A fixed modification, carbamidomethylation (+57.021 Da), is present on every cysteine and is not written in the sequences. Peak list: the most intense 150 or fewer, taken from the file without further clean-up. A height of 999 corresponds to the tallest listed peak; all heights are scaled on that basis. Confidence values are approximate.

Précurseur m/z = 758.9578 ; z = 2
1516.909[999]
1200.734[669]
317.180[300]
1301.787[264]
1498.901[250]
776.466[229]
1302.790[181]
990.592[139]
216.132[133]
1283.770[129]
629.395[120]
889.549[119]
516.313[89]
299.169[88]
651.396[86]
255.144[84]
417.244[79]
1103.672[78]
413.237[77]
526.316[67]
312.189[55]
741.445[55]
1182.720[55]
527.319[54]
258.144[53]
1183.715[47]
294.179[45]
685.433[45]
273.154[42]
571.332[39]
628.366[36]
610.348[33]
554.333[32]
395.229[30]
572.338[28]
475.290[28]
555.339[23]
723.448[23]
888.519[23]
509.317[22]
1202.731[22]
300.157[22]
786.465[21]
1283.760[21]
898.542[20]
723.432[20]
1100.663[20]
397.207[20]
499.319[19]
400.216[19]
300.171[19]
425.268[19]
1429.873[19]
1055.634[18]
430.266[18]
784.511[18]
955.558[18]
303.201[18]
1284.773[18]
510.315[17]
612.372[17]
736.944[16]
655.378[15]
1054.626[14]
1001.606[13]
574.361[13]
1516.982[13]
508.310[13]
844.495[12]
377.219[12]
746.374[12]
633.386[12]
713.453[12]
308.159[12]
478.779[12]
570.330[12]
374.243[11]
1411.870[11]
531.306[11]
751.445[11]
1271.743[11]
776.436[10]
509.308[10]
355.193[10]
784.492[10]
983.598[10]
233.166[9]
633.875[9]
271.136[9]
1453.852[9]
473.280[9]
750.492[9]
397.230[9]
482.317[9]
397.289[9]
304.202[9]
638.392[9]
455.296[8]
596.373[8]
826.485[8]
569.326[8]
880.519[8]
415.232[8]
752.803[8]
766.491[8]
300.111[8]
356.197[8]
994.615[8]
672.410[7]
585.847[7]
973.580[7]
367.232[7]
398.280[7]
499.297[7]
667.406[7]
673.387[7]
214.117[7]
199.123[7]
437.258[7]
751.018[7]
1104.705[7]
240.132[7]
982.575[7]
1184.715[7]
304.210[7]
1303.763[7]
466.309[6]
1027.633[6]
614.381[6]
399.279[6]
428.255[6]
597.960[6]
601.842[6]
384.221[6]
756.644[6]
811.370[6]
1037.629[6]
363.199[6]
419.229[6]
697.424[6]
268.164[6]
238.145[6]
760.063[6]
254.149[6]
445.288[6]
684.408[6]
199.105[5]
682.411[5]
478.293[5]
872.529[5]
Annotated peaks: prec (1516.909); y11 (1200.734); b3 (317.180); y12 (1301.787); y7 (776.466); y12 iso1 (1302.790); y9 (990.592); b2 (216.132); y12-H2O (1283.770); y6 (629.395); y8 (889.549); y5 (516.313); b3-H2O (299.169); y12++ (651.396); y4 (417.244); y10 (1103.672); internal-TPLT (413.237); internal-TPL (312.189); b7 (741.445); y11-H2O (1182.720); y11-H2O iso1 (1183.715); internal-TPL-H2O (294.179); b6 (628.366); b6-H2O (610.348); internal-LTIF (475.290); b7-H2O (723.448); b8 (888.519); b5-H2O (509.317); b3-NH3 (300.157); b10 (1100.663); b4-NH3 (397.207); y4-NH3 (400.216); b3-H2O iso1 (300.171); y13 (1429.873); y3 (303.201); y12-H2O iso1 (1284.773); y6-NH3 (612.372); b9 (1001.606); a7 (713.453); internal-IFL (374.243); y13-H2O (1411.870); b12 (1271.743); b9-H2O (983.598); y3 iso1 (304.202); y9-NH3 (973.580); internal-VN (214.117); y11-H2O iso2 (1184.715); internal-LVNG (384.221); b2-NH3 (199.105); y8-NH3 (872.529)
Best match: SKTPLTIFLVNGVK - almost certain, 99%
Modifications: none | Molecular formula: C71H121N17O19 | Share of listed intensity explained: 74% | Cleavages seen: 12 of 13 | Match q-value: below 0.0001 | Protein's organism: Caulobacter vibrioides | Residues whose order the peaks leave open: V13-K14

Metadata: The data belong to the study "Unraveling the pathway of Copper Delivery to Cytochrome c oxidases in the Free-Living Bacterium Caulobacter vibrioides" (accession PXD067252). The biological material was derived from Caulobacter vibrioides NA1000. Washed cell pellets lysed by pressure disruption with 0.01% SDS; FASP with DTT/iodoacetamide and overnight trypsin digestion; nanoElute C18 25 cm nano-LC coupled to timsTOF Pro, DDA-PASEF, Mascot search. Recorded for this sample: strain: NA1000; material: whole cells. Cleavage enzyme: trypsin. The spectra were recorded on timsTOF Pro.